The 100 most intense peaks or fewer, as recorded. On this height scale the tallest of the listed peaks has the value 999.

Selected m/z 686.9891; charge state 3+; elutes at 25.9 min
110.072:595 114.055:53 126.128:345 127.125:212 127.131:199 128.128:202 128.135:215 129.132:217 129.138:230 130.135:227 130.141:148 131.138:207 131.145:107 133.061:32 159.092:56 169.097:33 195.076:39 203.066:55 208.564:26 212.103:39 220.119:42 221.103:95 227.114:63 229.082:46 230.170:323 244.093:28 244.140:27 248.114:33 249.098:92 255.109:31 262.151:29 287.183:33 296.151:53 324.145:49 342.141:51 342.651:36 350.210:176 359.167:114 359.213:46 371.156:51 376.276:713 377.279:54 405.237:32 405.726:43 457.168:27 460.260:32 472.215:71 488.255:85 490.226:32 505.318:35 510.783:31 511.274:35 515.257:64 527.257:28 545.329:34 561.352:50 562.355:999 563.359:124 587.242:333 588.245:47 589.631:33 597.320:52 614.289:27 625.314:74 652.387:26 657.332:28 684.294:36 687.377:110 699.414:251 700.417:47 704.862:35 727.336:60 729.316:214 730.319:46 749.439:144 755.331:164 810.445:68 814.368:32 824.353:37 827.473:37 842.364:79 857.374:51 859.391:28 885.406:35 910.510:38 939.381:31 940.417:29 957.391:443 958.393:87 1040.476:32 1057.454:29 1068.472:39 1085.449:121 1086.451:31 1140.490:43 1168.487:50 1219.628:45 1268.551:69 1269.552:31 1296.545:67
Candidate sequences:
1) [+42.0106]-ADSRDPASDQM[+15.9949]QHWK[+229.1629] (very strong)
Chemical formula: C83[13C]4H132N25[15N]O30S | Theoretical neutral mass: 2057.9428 Da | Error: +1.3 ppm | Backbone bonds with an ion: 13 of 14 | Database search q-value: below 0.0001 | Protein: Catalase (CAT, P04040) | Protein's organism: Homo sapiens | Neutral mass: 2057.945 Da | Order taken from the database: S3-R4
Fragment assignments: 110.072 H immonium | 114.055 b1+ | 126.128 tag reporter | 127.125 tag reporter | 127.131 tag reporter | 128.128 tag reporter | 128.135 tag reporter | 129.132 tag reporter | 129.138 tag reporter | 130.135 tag reporter | 130.141 tag reporter | 131.138 tag reporter | 131.145 tag reporter | 159.092 W immonium | 169.097 internal-PA | 203.066 internal-DS | 229.082 b2+ | 230.170 cleaved tag | 244.093 internal-DQ | 244.140 internal-SR | 296.151 internal-HW-CO | 324.145 internal-HW | 342.651 b6++ | 350.210 y3++ | 359.167 internal-DSR | 371.156 internal-DPAS | 376.276 y1+ | 377.279 y1+ iso1 | 405.726 y4-NH3++ | 472.215 b4+ | 545.329 y2-NH3+ | 562.355 y2+ | 563.359 y2+ iso1 | 587.242 b5+ | 588.245 b5+ iso1 | 684.294 b6+ | 699.414 y3+ | 700.417 y3+ iso1 | 727.336 a7+ | 755.331 b7+ | 810.445 y4-NH3+ | 814.368 a8+ | 824.353 b8-H2O+ | 827.473 y4+ | 842.364 b8+ | 910.510 y5-CH4SO+ | 939.381 b9-H2O+ | 957.391 b9+ | 958.393 b9+ iso1 | 1057.454 a10+ | 1085.449 b10+ | 1086.451 b10+ iso1 | 1168.487 b11-CH4SO+ | 1296.545 b12-CH4SO+

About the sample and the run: The sample comes from Homo sapiens. Sample details: run type: fraction series; material: cells; fraction: 2. Proteins were subjected to digestion with trypsin. The mass spectrometer used was Q Exactive HF, with HCD as the fragmentation method.